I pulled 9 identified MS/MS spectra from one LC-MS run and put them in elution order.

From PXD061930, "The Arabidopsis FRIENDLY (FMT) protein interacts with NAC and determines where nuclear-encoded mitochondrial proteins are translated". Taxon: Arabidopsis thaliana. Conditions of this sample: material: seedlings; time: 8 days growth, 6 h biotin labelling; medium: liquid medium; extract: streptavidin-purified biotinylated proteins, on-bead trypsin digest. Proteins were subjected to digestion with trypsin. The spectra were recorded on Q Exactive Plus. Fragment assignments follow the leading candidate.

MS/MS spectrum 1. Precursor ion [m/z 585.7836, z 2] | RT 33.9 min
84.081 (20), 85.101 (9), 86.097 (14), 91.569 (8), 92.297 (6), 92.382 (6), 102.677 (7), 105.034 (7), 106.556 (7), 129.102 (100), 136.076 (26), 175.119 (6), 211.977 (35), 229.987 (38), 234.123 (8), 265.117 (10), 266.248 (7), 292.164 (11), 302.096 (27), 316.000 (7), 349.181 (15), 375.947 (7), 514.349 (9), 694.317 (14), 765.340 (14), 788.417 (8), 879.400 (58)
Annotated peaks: 175.12 is y1 +R, 349.18 is y3 +SS, 694.32 is y6 +MVD, 879.40 is y8 +NA, 292.16 is b2 +YK, 84.08 is imm(K-NH3), 136.08 is imm(Y)
Assignment: YKNAMVDSSR - strong
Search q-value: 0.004 | Neutral mass: 1169.553 Da

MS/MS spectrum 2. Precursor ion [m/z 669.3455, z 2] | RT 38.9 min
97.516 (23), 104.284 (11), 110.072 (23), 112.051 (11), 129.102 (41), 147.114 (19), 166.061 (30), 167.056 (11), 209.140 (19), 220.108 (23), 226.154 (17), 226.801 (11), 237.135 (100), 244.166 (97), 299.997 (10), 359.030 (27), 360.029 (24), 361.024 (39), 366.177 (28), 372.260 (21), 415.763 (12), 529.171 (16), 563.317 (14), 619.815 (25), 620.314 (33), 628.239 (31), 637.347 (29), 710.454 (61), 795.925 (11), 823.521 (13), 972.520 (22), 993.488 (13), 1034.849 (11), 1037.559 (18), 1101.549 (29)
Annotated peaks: 147.11 is y1 +K, 244.17 is y2 +P, 372.26 is y3 +K, 710.45 is y6 +PLQ, 972.52 is y8 +M[+15.9949]D, 1101.55 is y9 +E, 619.82 is y10^2 +H, 237.14 is b2 +VH, 366.18 is b3 +E, 628.24 is b5 +M[+15.9949]D, 129.10 is y1-H2O, 226.15 is y2-H2O, 1037.56 is y9-CH4SO, 209.14 is a2, 637.35 is precursor-CH4SO^2, 529.17 is internal HEM[+15.9949]D, 110.07 is imm(H), 620.31 is y10^2+i
Assignment: VHEM[+15.9949]DPLQKPK - very strong
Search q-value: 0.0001 | Neutral mass: 1336.676 Da

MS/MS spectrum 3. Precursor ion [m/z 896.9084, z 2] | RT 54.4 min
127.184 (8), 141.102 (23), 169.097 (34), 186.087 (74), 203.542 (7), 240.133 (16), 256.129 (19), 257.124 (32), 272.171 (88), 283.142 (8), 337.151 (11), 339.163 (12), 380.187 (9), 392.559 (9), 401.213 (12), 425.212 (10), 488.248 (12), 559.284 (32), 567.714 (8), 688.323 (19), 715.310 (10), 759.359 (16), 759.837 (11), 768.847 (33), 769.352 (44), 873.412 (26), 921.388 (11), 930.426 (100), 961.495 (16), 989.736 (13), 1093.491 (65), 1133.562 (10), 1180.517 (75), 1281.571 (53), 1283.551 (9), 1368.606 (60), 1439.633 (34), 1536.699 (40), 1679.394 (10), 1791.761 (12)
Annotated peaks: 272.17 is y2 +PR, 401.21 is y3 +E, 488.25 is y4 +S, 559.28 is y5 +A, 688.32 is y6 +E, 759.36 is y7 +A, 873.41 is y8 +N, 930.43 is y9 +G, 1093.49 is y10 +Y, 1180.52 is y11 +S, 1281.57 is y12 +T, 1368.61 is y13 +S, 1439.63 is y14 +A, 1536.70 is y15 +P, 768.85 is y15^2, 186.09 is b2 +AN, 257.12 is b3 +A, 425.21 is b5 +PA, 759.84 is y15-H2O^2, 337.15 is b4-NH3, 141.10 is internal AP-CO, 169.10 is internal AP, 240.13 is internal APA, 256.13 is internal PAS, 283.14 is internal NAP, 769.35 is y15^2+i
Assignment: ANAPASTSYGNAEASEPR - very strong
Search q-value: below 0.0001 | Neutral mass: 1791.802 Da

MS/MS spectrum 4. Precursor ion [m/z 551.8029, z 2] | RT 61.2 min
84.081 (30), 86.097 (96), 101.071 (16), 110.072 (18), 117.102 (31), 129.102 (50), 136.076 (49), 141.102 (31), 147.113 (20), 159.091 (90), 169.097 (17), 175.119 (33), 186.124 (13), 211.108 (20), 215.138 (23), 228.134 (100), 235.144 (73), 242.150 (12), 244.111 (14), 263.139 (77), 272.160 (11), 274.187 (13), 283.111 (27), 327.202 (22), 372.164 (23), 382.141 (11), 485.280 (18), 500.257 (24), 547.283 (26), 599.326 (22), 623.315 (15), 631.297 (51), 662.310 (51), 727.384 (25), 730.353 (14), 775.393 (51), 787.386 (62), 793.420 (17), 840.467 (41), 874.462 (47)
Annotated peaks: 175.12 is y1 +R, 274.19 is y2 +V, 485.28 is y4 +PN, 599.33 is y5 +N, 727.38 is y6 +Q, 840.47 is y7 +I, 263.14 is b2 +YV, 235.14 is a2, 86.10 is imm(L/I), 101.07 is imm(Q), 136.08 is imm(Y)
Assignment: YVIQNPNVR - very strong
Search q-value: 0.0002 | Neutral mass: 1101.591 Da

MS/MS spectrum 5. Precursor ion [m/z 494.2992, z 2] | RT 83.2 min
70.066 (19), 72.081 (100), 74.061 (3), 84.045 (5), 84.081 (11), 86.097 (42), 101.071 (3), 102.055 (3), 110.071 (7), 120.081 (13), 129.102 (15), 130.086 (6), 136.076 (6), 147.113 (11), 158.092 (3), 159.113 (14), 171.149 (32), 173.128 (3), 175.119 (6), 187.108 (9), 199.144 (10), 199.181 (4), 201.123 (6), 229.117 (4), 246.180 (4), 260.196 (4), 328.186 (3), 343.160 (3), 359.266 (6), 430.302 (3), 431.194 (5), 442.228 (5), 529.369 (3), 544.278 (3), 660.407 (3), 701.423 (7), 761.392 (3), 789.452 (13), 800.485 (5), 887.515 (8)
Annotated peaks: 147.11 is y1 +K, 246.18 is y2 +V, 359.27 is y3 +I, 430.30 is y4 +A, 529.37 is y5 +V, 660.41 is y6 +M, 789.45 is y7 +E, 199.14 is b2 +VV, 328.19 is b3 +E, 129.10 is y1-H2O, 130.09 is y1-NH3, 171.15 is a2, 201.12 is internal VE-CO, 229.12 is internal VE, 431.19 is internal EMVA, 72.08 is imm(V), 84.05 is imm(E-H2O), 84.08 is imm(K-NH3), 86.10 is imm(L/I), 102.06 is imm(E)
Assignment: VVEMVAIVK - very strong
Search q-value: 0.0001 | Neutral mass: 986.584 Da

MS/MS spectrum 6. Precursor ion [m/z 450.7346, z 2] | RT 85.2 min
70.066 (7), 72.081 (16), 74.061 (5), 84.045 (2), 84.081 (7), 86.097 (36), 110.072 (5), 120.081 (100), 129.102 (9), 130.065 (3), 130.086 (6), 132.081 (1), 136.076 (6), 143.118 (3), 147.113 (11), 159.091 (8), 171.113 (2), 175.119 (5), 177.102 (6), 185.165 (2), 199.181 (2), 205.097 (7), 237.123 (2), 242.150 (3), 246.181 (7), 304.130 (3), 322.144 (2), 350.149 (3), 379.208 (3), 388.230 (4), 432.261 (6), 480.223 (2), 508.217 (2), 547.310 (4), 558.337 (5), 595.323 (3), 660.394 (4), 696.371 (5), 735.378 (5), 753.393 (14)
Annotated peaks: 147.11 is y1 +K, 246.18 is y2 +V, 432.26 is y3 +W, 595.32 is y4 +Y, 696.37 is y5 +T, 753.39 is y6 +G, 205.10 is b2 +FG, 129.10 is y1-H2O, 130.09 is y1-NH3, 735.38 is y6-H2O, 177.10 is a2, 350.15 is internal YW, 508.22 is internal GTYW, 72.08 is imm(V), 74.06 is imm(T), 84.08 is imm(K-NH3), 120.08 is imm(F), 136.08 is imm(Y), 159.09 is imm(W)
Assignment: FGTYWVK - very strong
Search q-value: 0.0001 | Neutral mass: 899.455 Da

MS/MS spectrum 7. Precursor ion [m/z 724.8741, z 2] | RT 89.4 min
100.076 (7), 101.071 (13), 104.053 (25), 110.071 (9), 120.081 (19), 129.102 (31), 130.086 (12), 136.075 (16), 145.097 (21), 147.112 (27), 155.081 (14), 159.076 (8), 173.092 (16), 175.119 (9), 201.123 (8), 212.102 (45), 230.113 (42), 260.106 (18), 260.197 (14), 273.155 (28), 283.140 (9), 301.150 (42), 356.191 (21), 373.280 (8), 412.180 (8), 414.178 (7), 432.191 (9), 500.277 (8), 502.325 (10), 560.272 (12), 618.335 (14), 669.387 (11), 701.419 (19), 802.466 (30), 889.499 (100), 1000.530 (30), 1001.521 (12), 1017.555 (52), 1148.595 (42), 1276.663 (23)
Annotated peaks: 147.11 is y1 +K, 260.20 is y2 +L, 373.28 is y3 +L, 502.33 is y4 +E, 701.42 is y6 +AQ, 802.47 is y7 +T, 889.50 is y8 +S, 1017.56 is y9 +Q, 1148.60 is y10 +M, 1276.66 is y12 +GA, 173.09 is b2 +AT, 230.11 is b3 +G, 301.15 is b4 +A, 432.19 is b5 +M, 129.10 is y1-H2O, 130.09 is y1-NH3, 1000.53 is y9-NH3, 500.28 is y9-H2O^2, 155.08 is b2-H2O, 212.10 is b3-H2O, 283.14 is b4-H2O, 414.18 is b5-H2O, 145.10 is a2, 273.16 is a4, 159.08 is internal TG, 260.11 is internal MQ, 101.07 is imm(Q), 104.05 is imm(M)
Assignment: ATGAMQSTAQELLK - very strong
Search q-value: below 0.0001 | Neutral mass: 1447.734 Da

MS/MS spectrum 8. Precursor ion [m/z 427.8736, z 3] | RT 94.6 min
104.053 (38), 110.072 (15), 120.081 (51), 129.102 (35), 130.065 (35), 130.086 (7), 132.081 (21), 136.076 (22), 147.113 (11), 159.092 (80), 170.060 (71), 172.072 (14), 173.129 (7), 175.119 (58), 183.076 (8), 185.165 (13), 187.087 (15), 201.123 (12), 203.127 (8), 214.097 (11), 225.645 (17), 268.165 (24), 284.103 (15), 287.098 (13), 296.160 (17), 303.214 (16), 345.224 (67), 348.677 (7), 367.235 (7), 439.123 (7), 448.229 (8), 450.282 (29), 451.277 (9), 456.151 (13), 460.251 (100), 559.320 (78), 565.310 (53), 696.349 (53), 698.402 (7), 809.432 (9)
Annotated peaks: 175.12 is y1 +R, 303.21 is y2 +K, 450.28 is y3 +F, 225.65 is y3^2, 565.31 is y4 +D, 696.35 is y5 +M, 348.68 is y5^2, 809.43 is y6 +I, 284.10 is b2-NH3, 456.15 is b4-NH3, 172.07 is internal NG, 287.10 is internal NGD, 104.05 is imm(M), 120.08 is imm(F), 159.09 is imm(W)
Assignment: WNGDIMDFKR - very strong
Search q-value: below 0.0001 | Neutral mass: 1280.599 Da

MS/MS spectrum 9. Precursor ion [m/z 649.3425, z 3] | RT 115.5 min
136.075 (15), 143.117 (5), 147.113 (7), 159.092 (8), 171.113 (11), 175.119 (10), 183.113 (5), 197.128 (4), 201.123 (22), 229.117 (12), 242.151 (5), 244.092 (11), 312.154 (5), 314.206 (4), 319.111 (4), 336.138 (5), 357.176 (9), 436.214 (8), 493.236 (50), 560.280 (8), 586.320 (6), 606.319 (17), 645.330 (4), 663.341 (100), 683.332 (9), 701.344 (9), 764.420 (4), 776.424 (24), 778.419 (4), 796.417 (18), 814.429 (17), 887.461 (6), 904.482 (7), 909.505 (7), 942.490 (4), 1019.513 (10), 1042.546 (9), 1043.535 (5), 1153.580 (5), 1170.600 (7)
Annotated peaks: 175.12 is y1 +R, 436.21 is y4 +SSS, 493.24 is y5 +G, 606.32 is y6 +L, 663.34 is y7 +G, 776.42 is y8 +L, 904.48 is y9 +Q, 1019.51 is y10 +D, 229.12 is b2 +EV, 701.34 is b6, 814.43 is b7 +I, 1042.55 is b9 +LD, 1170.60 is b10 +Q, 645.33 is y7-H2O, 887.46 is y9-NH3, 312.15 is b3-H2O, 683.33 is b6-H2O, 796.42 is b7-H2O, 909.51 is b8-H2O, 1153.58 is b10-NH3, 201.12 is a2, 143.12 is internal LG-CO, 171.11 is internal LG, 242.15 is internal QI, 244.09 is internal DQ, 357.18 is internal DQI
Assignment: EVTKDQILDQLGLGSSSR - very strong
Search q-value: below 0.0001 | Neutral mass: 1945.006 Da